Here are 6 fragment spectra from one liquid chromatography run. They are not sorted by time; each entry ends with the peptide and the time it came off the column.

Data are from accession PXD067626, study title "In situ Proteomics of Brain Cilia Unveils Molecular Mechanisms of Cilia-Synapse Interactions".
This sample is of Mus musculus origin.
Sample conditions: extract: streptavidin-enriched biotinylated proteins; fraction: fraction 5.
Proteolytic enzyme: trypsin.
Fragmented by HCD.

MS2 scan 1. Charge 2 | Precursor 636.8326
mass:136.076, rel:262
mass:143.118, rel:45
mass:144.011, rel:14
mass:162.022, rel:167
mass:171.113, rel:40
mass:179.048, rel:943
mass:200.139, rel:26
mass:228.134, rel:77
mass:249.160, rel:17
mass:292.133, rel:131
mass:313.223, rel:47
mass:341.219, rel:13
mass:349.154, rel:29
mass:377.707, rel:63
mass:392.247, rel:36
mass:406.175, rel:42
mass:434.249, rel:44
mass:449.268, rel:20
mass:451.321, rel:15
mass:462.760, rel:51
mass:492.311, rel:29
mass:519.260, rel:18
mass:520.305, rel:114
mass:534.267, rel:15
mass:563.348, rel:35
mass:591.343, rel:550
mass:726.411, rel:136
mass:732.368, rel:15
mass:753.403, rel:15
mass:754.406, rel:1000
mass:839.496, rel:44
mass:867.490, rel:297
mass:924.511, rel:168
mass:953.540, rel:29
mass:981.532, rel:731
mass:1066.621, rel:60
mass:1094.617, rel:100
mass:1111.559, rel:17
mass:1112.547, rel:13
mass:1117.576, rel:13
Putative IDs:
- [TMTpro]-SGAAYIGGIC[Carbamidomethyl]: 0.99
Fragment annotation: immonium Y (136.076); internal-IG-CO (143.118); internal-IG (171.113); y1 (179.048); internal-IGG (228.134); y2 (292.133); internal-IGGI (341.219); y3 (349.154); b1 (392.247); y4 (406.175); b2 (449.268); a3 (492.311); y5 (519.260); b3 (520.305); a4 (563.348); b4 (591.343); a5 (726.411); b5 (754.406); a6 (839.496); b6 (867.490); b7 (924.511); a8 (953.540); b8 (981.532); a9 (1066.621); b9 (1094.617)
tR = 49.8 min

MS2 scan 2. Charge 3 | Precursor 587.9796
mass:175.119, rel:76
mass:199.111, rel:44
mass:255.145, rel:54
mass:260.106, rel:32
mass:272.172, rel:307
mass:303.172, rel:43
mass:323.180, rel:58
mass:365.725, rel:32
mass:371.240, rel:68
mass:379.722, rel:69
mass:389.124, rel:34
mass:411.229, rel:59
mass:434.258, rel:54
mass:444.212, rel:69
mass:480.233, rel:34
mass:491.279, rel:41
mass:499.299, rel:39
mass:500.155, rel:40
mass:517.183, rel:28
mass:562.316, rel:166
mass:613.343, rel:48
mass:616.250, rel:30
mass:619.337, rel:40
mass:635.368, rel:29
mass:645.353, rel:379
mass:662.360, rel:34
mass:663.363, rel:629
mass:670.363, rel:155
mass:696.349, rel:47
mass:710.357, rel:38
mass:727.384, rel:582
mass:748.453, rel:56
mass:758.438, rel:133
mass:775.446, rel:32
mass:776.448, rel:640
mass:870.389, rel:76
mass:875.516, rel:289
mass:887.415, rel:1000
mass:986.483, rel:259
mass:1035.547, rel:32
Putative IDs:
- [TMTpro]-EGATLVC[Carbamidomethyl]GGNQVPR: 0.99
Fragment annotation: y1 (175.119); y2-NH3 (255.145); internal-VC[Carbamidomethyl] (260.106); y2 (272.172); y3 (371.240); internal-C[Carbamidomethyl]GGN (389.124); b1 (434.258); y8^2 (444.212); b2 (491.279); y4 (499.299); b3 (562.316); y5 (613.343); a4 (635.368); b4-H2O (645.353); b4 (663.363); y6 (670.363); y7-NH3 (710.357); y7 (727.384); a5 (748.453); b5-H2O (758.438); b5 (776.448); y8-NH3 (870.389); b6 (875.516); y8 (887.415); y9 (986.483); b7 (1035.547)
tR = 34.0 min

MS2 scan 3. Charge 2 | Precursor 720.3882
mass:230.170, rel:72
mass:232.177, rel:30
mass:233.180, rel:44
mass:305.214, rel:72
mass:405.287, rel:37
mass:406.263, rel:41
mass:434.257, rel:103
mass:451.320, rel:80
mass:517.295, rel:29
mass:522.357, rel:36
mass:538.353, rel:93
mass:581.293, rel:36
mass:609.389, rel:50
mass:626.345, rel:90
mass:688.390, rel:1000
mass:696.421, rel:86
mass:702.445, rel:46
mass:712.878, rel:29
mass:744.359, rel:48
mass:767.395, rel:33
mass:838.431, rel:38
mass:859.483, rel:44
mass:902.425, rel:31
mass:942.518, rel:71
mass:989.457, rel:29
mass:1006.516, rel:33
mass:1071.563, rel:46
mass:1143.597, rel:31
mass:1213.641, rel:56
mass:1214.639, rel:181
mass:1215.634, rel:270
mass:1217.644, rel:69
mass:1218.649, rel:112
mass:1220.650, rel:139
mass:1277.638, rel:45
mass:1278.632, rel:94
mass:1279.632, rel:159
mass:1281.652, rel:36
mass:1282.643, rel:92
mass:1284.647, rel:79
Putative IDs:
- [TMTpro]-EM[Oxidation]YSASK[TMTpro]: 0.99
Fragment annotation: intact tag (305.214); a1 (406.263); b1 (434.257); y1 (451.320); b2-CH4SO (517.295); y2 (538.353); b2 (581.293); y3 (609.389); p-CH4SO^2 (688.390); y4 (696.421); b3 (744.359); b4-CH4SO (767.395); b5-CH4SO (838.431); y5 (859.483); b5 (902.425); y6-CH4SO (942.518); b6 (989.457); y6 (1006.516)
tR = 18.6 min

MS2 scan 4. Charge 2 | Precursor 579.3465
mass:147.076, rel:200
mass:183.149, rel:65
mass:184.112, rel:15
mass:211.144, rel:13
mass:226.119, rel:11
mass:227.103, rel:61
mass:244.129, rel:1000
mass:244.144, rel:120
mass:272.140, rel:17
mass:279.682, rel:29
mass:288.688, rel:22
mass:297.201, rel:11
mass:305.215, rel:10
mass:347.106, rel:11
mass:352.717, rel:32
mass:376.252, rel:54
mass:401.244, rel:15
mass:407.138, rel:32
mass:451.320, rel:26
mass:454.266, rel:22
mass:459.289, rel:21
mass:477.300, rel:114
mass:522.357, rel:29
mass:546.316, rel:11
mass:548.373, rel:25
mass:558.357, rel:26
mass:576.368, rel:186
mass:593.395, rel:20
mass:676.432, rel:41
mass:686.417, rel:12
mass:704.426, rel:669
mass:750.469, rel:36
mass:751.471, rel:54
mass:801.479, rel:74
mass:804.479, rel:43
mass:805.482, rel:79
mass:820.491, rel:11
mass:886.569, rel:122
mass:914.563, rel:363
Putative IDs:
- [TMTpro]-ATVQPLPQ: 0.99
Fragment annotation: y1 (147.076); internal-PL-CO (183.149); internal-PL (211.144); y2-H2O (226.119); y2-NH3 (227.103); y2 (244.129); intact tag (305.215); b1 (376.252); y4 (454.266); b2-H2O (459.289); b2 (477.300); a3 (548.373); b3-H2O (558.357); b3 (576.368); a4 (676.432); b4-H2O (686.417); b4 (704.426); b5 (801.479); a6 (886.569); b6 (914.563)
tR = 37.6 min

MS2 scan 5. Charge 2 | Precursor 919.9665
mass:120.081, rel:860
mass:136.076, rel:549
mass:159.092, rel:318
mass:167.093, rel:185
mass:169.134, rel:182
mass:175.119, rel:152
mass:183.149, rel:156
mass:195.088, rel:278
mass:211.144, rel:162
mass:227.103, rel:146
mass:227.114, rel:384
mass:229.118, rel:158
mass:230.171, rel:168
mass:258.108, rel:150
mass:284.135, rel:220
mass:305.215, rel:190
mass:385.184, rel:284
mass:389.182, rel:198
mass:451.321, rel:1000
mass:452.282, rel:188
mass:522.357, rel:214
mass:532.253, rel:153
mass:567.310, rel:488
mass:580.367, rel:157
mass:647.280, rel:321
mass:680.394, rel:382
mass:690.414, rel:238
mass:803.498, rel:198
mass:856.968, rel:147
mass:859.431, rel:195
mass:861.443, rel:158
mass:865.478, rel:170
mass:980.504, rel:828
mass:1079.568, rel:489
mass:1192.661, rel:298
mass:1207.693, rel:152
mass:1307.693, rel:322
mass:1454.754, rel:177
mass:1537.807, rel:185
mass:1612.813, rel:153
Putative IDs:
- [TMTpro]-FDLGQDVIDFTGHA: 0.99
Fragment annotation: immonium F (120.081); internal-GH-CO (167.093); internal-GH (195.088); y2 (227.114); internal-DL (229.118); y3 (284.135); intact tag (305.215); y4 (385.184); b1 (452.282); y5 (532.253); b2 (567.310); y6 (647.280); b3 (680.394); y8 (859.431); b5 (865.478); b6 (980.504); b7 (1079.568); b8 (1192.661); b9 (1307.693); b10 (1454.754); b11-H2O (1537.807); b12 (1612.813)
tR = 79.5 min

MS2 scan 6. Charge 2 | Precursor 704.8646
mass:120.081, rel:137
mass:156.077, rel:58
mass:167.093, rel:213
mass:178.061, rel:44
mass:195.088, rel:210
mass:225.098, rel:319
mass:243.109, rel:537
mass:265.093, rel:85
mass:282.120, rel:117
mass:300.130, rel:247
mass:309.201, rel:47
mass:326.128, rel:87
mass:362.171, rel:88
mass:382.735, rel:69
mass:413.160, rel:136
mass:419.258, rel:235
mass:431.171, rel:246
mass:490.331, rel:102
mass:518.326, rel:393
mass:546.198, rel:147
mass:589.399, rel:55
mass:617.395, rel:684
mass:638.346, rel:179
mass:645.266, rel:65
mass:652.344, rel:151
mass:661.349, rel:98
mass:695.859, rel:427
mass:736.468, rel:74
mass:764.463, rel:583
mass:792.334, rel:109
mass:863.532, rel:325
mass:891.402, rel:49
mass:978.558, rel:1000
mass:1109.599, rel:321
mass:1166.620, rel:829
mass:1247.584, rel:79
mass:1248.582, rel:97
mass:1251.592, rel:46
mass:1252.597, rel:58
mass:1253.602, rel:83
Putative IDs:
- [TMTpro]-NVVFVDMGHS: 0.99
Fragment annotation: immonium F (120.081); internal-GH-CO (167.093); internal-GH (195.088); y2-H2O (225.098); y2 (243.109); y3-H2O (282.120); y3 (300.130); internal-MGH (326.128); internal-FVD (362.171); y4-H2O (413.160); b1 (419.258); y4 (431.171); a2 (490.331); b2 (518.326); y5 (546.198); a3 (589.399); b3 (617.395); y6 (645.266); b9^2 (652.344); p-H2O^2 (695.859); a4 (736.468); b4 (764.463); y7 (792.334); b5 (863.532); y8 (891.402); b6 (978.558); b7 (1109.599); b8 (1166.620)
tR = 57.3 min